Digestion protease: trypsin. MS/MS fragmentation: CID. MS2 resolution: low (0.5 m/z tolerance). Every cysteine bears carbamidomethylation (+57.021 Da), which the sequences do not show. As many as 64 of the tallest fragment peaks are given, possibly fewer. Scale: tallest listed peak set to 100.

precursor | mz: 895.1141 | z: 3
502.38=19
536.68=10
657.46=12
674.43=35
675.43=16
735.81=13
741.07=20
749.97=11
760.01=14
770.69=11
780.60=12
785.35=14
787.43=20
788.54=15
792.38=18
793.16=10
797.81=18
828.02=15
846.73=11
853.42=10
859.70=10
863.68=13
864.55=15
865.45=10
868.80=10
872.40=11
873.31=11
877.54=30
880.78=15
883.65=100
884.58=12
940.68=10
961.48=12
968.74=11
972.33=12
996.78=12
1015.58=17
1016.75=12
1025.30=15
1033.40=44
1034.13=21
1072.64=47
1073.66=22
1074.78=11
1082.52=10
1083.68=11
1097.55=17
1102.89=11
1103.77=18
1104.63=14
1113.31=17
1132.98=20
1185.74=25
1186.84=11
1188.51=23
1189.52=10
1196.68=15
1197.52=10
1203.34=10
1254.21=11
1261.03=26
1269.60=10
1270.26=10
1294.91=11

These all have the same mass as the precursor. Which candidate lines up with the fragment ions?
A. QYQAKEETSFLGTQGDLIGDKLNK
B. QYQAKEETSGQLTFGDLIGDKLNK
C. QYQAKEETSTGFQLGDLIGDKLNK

C

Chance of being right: 99%
Annotated peaks: 502.38 is y4 | 674.43 is y6 | 787.43 is y7 | 1015.58 is y9 | 1072.64 is y10 | 1185.74 is y11 | 853.42 is y16^2 | 968.74 is y18^2 | 1033.40 is y19^2 | 1196.68 is y22^2 | 877.54 is b7 | 749.97 is b13^2 | 1034.13 is b19^2 | 961.48 is b8-NH3 | 741.07 is b13-H2O^2 | 883.65 is b16-H2O^2 or y8-NH3 | 675.43 is y6+i | 1016.75 is y9+i | 1073.66 is y10+i | 1186.84 is y11+i